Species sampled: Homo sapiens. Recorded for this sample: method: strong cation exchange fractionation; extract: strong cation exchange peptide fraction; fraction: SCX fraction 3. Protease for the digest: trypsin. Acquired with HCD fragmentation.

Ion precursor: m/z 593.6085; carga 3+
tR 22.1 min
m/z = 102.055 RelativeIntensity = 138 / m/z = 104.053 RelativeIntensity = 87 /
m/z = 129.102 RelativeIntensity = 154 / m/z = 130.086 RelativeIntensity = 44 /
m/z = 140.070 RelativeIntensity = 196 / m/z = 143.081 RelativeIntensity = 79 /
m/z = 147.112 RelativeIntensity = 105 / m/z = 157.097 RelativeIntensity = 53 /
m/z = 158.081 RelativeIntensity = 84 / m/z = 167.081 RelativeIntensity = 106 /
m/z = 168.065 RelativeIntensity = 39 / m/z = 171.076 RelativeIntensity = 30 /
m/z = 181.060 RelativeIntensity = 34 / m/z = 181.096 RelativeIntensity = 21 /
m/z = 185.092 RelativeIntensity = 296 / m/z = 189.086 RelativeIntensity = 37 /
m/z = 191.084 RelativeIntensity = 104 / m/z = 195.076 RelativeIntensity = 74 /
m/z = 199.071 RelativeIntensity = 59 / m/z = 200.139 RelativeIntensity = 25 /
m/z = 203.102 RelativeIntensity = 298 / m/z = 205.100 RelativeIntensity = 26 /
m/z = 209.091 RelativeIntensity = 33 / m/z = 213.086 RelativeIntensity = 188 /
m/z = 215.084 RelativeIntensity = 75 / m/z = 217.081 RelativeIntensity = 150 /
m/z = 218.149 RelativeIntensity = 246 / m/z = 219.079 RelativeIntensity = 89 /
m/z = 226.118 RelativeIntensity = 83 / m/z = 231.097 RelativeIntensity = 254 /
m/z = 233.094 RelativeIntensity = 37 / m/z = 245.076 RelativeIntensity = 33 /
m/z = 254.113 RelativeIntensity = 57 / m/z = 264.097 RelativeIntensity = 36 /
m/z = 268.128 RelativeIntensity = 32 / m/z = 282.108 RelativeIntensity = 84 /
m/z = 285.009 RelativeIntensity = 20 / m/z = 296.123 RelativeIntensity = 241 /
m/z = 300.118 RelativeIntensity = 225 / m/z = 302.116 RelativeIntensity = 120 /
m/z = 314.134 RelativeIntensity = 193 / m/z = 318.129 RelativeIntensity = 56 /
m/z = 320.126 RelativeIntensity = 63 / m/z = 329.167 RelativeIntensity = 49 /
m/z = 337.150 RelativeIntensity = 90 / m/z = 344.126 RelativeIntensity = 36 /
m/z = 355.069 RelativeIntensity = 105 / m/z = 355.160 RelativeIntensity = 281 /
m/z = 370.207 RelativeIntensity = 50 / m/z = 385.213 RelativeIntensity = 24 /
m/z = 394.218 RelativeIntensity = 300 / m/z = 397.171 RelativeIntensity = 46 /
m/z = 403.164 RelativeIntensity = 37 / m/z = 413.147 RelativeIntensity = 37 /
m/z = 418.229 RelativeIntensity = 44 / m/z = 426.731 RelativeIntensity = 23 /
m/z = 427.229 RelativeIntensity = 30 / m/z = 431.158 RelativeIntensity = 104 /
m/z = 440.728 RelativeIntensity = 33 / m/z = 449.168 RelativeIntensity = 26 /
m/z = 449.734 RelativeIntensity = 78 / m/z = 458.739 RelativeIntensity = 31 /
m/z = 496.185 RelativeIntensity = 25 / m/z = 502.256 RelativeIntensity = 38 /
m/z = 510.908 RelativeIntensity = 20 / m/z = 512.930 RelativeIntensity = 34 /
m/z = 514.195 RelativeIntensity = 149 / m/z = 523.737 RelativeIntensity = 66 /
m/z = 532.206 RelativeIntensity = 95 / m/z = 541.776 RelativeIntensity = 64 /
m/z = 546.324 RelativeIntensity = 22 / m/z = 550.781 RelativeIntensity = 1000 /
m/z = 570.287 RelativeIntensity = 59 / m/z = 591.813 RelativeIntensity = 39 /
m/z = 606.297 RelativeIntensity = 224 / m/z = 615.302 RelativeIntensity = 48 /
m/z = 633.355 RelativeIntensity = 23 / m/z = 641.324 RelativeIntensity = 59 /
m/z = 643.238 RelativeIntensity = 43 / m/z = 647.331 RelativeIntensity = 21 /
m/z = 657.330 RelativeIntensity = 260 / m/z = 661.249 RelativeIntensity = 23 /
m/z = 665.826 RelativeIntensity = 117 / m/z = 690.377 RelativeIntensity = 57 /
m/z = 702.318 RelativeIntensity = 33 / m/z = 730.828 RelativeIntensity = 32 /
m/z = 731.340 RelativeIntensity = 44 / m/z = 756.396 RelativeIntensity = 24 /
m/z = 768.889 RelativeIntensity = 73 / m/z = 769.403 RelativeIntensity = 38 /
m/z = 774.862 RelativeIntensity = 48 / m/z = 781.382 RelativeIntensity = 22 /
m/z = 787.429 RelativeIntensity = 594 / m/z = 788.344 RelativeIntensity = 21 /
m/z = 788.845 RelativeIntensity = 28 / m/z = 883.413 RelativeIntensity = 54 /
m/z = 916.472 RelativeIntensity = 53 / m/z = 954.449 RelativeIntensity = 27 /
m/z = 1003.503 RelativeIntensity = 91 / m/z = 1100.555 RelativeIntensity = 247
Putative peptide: ETSMTEPSEPGSKAEAK (confidence 0.99)
Mass error: -0.2 ppm
Cleavages seen: 14 of 16
Neutral mass: 1777.804 Da
Fragment annotation: 147.112: y_1, 218.149: y_2, 418.229: y_4, 546.324: y_5, 633.355: y_6, 690.377: y_7, 787.429: y_8, 394.218: y_8++, 916.472: y_9, 458.739: y_9++, 1003.503: y_10, 502.256: y_10++, 1100.555: y_11, 550.781: y_11++, 615.302: y_12++, 665.826: y_13++, 731.340: y_14++, 774.862: y_15++, 231.097: b_2, 318.129: b_3, 449.168: b_4, 129.102: y_1-H2O, 130.086: y_1-NH3, 200.139: y_2-H2O, 385.213: y_8-H2O++, 449.734: y_9-H2O++, 541.776: y_11-H2O++, 606.297: y_12-H2O++, 213.086: b_2-H2O, 300.118: b_3-H2O, 431.158: b_4-H2O, 532.206: b_5-H2O, 661.249: b_6-H2O, 102.055: a_1, 203.102: a_2, 157.097: internal PS-CO, 167.081: internal PS-H2O, 171.076: internal TS-H2O, 185.092: internal PS, 189.086: internal TS, 191.084: internal SM-CO, 199.071: internal SE-H2O, 205.100: internal MT-CO, 215.084: internal MT-H2O, 217.081: internal SE, 219.079: internal SM, 233.094: internal MT, 296.123: internal EPS-H2O, 302.116: internal TSM-H2O, 314.134: internal EPS, 320.126: internal TSM, 370.207: internal PGSK, 570.287: internal PGSKAE, 104.053: immonium M